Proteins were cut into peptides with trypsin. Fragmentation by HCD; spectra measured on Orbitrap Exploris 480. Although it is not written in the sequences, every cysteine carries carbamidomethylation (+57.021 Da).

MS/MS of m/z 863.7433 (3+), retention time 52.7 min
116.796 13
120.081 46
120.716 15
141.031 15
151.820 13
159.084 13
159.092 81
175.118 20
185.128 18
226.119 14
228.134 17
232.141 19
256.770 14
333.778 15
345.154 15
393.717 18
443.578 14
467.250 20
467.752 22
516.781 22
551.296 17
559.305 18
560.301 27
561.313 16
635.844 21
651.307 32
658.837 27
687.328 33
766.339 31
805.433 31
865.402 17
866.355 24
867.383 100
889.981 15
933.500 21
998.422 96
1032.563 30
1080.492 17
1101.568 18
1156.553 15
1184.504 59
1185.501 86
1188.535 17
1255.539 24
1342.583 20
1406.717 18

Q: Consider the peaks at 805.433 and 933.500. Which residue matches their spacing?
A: Observed 128.067, residue mass 128.059, matched to glutamine (Q).

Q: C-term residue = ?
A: Arginine (R)

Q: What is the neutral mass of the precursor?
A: 2588.208 Da, calculated as (m/z − 1.00728) × 3.

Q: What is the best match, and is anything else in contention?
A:
#1 FPQPHVVQVSQSAWMTDEEFAR [0.99]

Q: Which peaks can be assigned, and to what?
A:
867.38 → y7
998.42 → y8
159.09 → Imm-W
1184.50 → y9
120.08 → Imm-F
651.31 → y5
805.43 → b7
766.34 → y6
1032.56 → b9
560.30 → b10^2
658.84 → b12-18^2
1255.54 → y10
467.75 → b8^2 isotope
516.78 → b9^2
933.50 → b8
1342.58 → y11
467.25 → b8^2
175.12 → y1
551.30 → b10-18^2
228.13 → internal VQ
561.31 → internal PHVVQ
345.15 → internal SAW
226.12 → internal PQ

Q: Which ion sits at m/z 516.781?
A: For m/z 516.781, the assignment is b9^2: the first 9 residues (FPQPHVVQV), charge 2+.

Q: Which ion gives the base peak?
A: That peak, m/z 867.383, is y7: the last 7 residues (TDEEFAR), charge 1+.

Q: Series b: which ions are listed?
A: b7, b8, b9 and b10.

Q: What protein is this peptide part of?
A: Seed linoleate 13S-lipoxygenase-1 (LOX1.1, P08170, Glycine max), residues 327 to 348; it is shared, with other genes numbering 3.